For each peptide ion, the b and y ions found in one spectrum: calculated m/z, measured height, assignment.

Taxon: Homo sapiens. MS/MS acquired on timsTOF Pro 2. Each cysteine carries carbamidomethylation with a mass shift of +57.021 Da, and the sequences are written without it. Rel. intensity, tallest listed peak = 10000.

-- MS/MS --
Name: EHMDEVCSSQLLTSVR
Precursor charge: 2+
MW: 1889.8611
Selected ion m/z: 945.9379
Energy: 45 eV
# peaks
> 267.1088 | 5454 "b2"
> 361.2194 | 6172 "y3"
> 462.2671 | 7227 "y4"
> 513.1762 | 3875 "b4"
> 575.3511 | 5693 "y5"
> 642.2188 | 10000 "b5"
> 688.4352 | 3350 "y6"
> 741.2872 | 3350 "b6"
> 816.4938 | 3540 "y7"
> 901.3179 | 2488 "b7"
> 903.5258 | 3301 "y8"
> 988.3499 | 3972 "b8"
> 990.5579 | 5933 "y9"
> 1075.3820 | 7466 "b9"
> 1150.5885 | 4402 "y10"
> 1249.6569 | 2632 "y11"
> 1316.5245 | 2537 "b11"
> 1378.6995 | 2727 "y12"
> 1429.6086 | 3110 "b12"
> 1493.7264 | 2201 "y13"
> 1530.6562 | 7227 "b13"

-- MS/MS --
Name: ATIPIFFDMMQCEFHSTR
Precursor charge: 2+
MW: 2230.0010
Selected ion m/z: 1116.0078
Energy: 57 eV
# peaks
> 363.1987 | 10000 "y3"
> 383.2289 | 9521 "b4"
> 500.2576 | 5571 "y4"
> 643.3813 | 3474 "b6"
> 647.3260 | 5571 "y5"
> 776.3686 | 1797 "y6"
> 936.3992 | 4910 "y7"
> 1064.4578 | 4851 "y8"
> 1195.4983 | 2096 "y9"
> 1326.5388 | 5088 "y10"
> 1441.5657 | 8086 "y11"

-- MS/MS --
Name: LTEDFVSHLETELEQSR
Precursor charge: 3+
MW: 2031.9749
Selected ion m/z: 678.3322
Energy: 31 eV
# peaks
> 262.1510 | 3091 "y2"
> 316.6718 | 7876 "y5²⁺"
> 344.1816 | 2754 "b3"
> 519.2521 | 5410 "y4"
> 586.2852 | 4299 "b10²⁺"
> 621.3097 | 7778 "y10²⁺"
> 632.3362 | 4541 "y5"
> 664.8257 | 10000 "y11²⁺"
> 701.3303 | 5991 "b12²⁺"
> 705.3454 | 3865 "b6"
> 714.3599 | 6812 "y12²⁺"
> 761.3788 | 4106 "y6"
> 787.8941 | 9565 "y13²⁺"
> 845.4076 | 5747 "y14²⁺"
> 862.4265 | 5024 "y7"
> 909.9288 | 7632 "y15²⁺"
> 960.4527 | 4880 "y16²⁺"
> 991.4691 | 4106 "y8"
> 1104.5531 | 1498 "y9"

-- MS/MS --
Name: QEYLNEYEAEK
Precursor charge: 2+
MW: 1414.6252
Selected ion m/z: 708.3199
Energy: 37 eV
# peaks
> 258.1085 | 4524 "b2"
> 347.1925 | 2172 "y3"
> 421.1718 | 9458 "b3"
> 476.2351 | 6289 "y4"
> 534.2559 | 3350 "b4"
> 639.2985 | 4209 "y5"
> 768.3410 | 10000 "y6"
> 882.3840 | 8101 "y7"
> 995.4680 | 2036 "y8"
> 1069.4473 | 1267 "b8"
> 1158.5314 | 2534 "y9"
> 1287.5740 | 5928 "y10"

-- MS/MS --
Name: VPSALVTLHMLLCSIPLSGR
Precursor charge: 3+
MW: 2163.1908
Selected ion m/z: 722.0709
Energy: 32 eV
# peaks
> 529.3093 | 8281 "y5"
> 642.3933 | 4343 "y6"
> 729.4254 | 5757 "y7"
> 799.4313 | 10000 "y14²⁺"
> 1002.5401 | 6362 "y9"
> 1162.6653 | 6870 "b11"

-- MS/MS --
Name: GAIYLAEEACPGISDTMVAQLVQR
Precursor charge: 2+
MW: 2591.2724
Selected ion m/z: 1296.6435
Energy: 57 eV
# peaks
> 402.2459 | 8457 "y3"
> 405.2133 | 10000 "b4"
> 515.3300 | 6104 "y4"
> 518.2973 | 7646 "b5"
> 589.3344 | 7646 "b6"
> 714.4257 | 5664 "y6"
> 718.3770 | 2500 "b7"
> 847.4196 | 2427 "b8"
> 918.4567 | 6836 "b9"
> 944.5346 | 7427 "y8"
> 1045.5823 | 4485 "y9"
> 1078.4874 | 2646 "b10"
> 1247.6412 | 4265 "y11"
> 1514.7996 | 7207 "y14"